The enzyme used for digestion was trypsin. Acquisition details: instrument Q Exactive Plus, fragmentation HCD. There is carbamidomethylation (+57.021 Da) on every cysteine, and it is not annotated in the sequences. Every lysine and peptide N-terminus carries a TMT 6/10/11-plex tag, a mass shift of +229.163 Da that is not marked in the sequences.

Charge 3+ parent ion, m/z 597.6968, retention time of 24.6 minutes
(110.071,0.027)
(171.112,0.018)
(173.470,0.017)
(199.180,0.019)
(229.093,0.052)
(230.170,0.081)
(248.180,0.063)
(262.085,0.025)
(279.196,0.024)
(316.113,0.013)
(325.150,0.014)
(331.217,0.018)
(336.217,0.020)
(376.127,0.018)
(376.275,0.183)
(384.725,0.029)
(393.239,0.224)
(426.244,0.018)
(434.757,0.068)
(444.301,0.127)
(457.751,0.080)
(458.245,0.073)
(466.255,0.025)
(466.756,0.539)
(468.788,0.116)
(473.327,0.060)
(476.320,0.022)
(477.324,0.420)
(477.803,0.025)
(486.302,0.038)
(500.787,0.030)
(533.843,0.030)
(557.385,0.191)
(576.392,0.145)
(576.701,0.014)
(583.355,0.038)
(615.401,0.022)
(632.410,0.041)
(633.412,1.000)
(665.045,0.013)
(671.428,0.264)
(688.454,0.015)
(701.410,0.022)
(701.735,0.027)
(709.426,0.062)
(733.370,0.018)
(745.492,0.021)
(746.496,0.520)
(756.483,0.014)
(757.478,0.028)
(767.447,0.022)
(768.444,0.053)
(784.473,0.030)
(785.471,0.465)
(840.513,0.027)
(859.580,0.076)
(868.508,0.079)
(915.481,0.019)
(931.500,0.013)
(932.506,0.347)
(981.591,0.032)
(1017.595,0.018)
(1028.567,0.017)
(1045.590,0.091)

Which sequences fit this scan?
TIINNM(+15.99)IIGVTK
Match confidence: very high
Next best: none close

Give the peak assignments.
[(171.11, "internal-IG"), (229.09, "internal-NN"), (230.17, "whole tag"), (262.09, "internal-NM(+15.99)"), (331.22, "b1"), (376.13, "internal-NNM(+15.99)"), (376.28, "y1"), (444.30, "b2"), (477.32, "y2"), (557.39, "b3"), (576.39, "y3"), (615.40, "y4-H2O"), (633.41, "y4"), (671.43, "b4"), (746.50, "y5"), (757.48, "a5"), (768.44, "b5-NH3"), (785.47, "b5"), (859.58, "y6"), (868.51, "b6-CH4SO"), (915.48, "b6-NH3"), (932.51, "b6"), (981.59, "b7-CH4SO"), (1017.60, "a7"), (1028.57, "b7-NH3"), (1045.59, "b7")]

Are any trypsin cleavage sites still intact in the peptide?
No missed sites.